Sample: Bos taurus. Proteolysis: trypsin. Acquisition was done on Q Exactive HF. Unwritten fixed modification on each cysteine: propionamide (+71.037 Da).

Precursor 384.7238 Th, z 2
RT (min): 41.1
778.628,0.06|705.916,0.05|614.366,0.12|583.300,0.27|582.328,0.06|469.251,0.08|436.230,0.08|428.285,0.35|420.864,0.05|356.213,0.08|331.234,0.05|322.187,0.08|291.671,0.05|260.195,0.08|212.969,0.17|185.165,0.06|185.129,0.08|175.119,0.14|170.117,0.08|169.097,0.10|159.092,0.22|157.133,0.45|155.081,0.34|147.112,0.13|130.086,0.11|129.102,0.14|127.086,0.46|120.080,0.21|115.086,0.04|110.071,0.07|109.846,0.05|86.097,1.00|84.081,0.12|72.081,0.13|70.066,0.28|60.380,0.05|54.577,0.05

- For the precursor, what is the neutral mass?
  767.433 Da, where the mass equals 2 times (m/z − 1.00728).

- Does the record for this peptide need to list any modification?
  No, nothing to report.

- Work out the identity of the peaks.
  70.066: Imm-P; 84.081: Imm-K-NH3; 86.097: Imm-L/I; 127.086: a2; 129.102: y1-H2O; 130.086: y1-NH3; 147.112: y1; 155.081: b2; 157.133: internal AL-CO; 159.092: Imm-W; 169.097: internal PA; 185.129: internal AL; 260.195: y2; 331.234: y3; 356.213: y6(2+); 428.285: y4; 614.366: y5

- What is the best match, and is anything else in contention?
  GPWPALK
Assignment confidence: near certain, 99%
Also possible: none found

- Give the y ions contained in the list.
  y1, y2, y3, y4, y5 and y6.

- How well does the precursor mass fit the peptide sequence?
  The m/z calculates to 384.7238, so the error is 0.0 ppm.

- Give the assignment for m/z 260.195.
  The ion y2 accounts for m/z 260.195: the last 2 residues (LK), charge 1+.

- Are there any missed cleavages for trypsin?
  No missed cleavages.